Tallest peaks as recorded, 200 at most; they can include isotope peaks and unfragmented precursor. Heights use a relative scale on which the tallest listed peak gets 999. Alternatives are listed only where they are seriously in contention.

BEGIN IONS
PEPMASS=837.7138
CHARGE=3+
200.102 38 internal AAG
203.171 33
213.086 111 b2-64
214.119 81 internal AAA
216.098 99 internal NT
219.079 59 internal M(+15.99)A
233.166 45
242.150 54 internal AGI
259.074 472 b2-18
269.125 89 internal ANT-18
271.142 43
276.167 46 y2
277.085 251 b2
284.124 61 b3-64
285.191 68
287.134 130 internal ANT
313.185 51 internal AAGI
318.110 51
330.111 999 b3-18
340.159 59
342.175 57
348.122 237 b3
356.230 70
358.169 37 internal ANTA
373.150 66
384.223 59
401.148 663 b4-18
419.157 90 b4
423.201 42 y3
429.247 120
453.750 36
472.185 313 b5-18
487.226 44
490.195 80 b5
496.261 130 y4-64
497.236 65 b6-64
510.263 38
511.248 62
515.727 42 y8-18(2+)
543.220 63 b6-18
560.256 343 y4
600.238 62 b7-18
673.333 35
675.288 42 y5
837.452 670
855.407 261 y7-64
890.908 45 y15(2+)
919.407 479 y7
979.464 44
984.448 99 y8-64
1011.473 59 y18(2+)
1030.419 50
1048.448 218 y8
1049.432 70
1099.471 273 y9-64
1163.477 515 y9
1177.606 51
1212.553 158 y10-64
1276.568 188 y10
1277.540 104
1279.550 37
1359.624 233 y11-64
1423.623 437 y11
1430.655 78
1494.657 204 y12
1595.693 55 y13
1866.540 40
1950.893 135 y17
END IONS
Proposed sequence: EM(+15.99)AAAAGIANTAFIDEPFDHM(+15.99)TR (99%)
Elemental formula: C107H163N29O37S2
Precursor mass error: -0.4 ppm
Intensity explained: 80%
Backbone bonds with an ion: 17 of 22

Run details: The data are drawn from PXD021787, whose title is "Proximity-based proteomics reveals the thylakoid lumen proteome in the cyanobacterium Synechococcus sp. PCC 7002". Species in the dataset: Synechococcus sp. and Picosynechococcus sp. PCC 7002. Sample details: strain: PCC 7002; material: cells; medium: A+ medium, 37 °C, continuous light; treatment: biotin-phenol 2.5 mM 30 min then H2O2 10 mM 1 min (APEX2 labelling); extract: streptavidin enrichment of biotinylated proteins, on-bead trypsin digest. Proteolysis was carried out with trypsin. Run on Q Exactive HF-X. Peaks come from MaxQuant's processed lists, in which most multiply charged fragments are given as 1+.